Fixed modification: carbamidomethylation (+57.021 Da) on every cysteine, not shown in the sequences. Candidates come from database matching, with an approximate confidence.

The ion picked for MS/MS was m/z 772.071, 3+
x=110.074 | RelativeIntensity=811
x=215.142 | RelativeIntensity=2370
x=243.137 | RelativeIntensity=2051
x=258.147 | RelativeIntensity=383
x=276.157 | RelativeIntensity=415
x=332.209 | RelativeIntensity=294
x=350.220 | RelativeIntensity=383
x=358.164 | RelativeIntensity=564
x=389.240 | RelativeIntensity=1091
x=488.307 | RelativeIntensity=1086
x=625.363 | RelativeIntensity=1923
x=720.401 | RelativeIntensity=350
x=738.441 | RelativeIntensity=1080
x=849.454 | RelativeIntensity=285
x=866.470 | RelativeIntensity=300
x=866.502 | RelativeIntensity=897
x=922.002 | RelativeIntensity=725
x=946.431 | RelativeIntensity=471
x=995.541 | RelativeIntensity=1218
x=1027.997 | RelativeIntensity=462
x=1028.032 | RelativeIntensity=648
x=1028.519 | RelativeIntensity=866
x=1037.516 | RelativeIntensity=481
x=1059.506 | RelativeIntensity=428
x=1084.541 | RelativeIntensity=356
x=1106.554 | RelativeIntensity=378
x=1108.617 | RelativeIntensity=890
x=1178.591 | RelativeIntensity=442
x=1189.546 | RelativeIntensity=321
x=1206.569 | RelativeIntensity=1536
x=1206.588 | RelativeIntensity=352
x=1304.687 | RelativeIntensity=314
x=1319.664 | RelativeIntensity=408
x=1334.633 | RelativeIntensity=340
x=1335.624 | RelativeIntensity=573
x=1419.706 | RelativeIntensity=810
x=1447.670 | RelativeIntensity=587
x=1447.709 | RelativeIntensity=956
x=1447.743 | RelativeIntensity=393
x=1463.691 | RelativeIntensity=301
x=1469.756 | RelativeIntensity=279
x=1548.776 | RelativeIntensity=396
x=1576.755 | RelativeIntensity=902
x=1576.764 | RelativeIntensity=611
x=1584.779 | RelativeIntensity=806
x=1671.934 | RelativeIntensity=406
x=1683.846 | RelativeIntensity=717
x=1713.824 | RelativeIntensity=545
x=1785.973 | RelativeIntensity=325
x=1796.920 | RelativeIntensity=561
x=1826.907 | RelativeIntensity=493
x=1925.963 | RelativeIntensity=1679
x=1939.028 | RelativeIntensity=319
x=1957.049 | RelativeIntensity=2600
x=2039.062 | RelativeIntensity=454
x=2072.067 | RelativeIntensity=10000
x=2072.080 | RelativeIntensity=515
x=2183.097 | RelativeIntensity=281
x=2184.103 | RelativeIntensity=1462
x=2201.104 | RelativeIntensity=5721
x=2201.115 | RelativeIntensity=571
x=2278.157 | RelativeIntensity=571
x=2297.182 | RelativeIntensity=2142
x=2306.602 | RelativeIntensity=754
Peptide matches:
1) IEDNGNFRLFLEQIHVLEK (99%)
PTMs: none; Elemental formula: C105H164N28O31; Calculated mass: 2313.2117 Da; Backbone bonds with an ion: 17 of 18; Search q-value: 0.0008
Peak annotations: 215.142 a2, 243.137 b2, 258.147 y2-H2O, 276.157 y2, 358.164 b3, 389.240 y3, 488.307 y4, 625.363 y5, 738.441 y6, 866.502 y7, 922.002 y15(2+), 946.431 b8, 995.541 y8, 1028.032 y17-NH3(2+), 1059.506 b9, 1084.541 b18(2+), 1108.617 y9, 1178.591 a10, 1189.546 b10-NH3, 1206.588 b10, 1319.664 b11, 1548.776 a13, 1576.764 b13, 1671.934 y13, 1785.973 y14, 1826.907 b15, 1925.963 b16, 1939.028 y16-H2O, 1957.049 y16, 2039.062 b17, 2072.080 y17, 2183.097 y18-H2O, 2184.103 y18-NH3, 2201.115 y18

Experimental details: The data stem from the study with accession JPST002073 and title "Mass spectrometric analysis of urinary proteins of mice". Species sampled: Mus musculus. Experimental condition: material: urine. The digest was prepared with trypsin. Which instrument? TripleTOF 5600.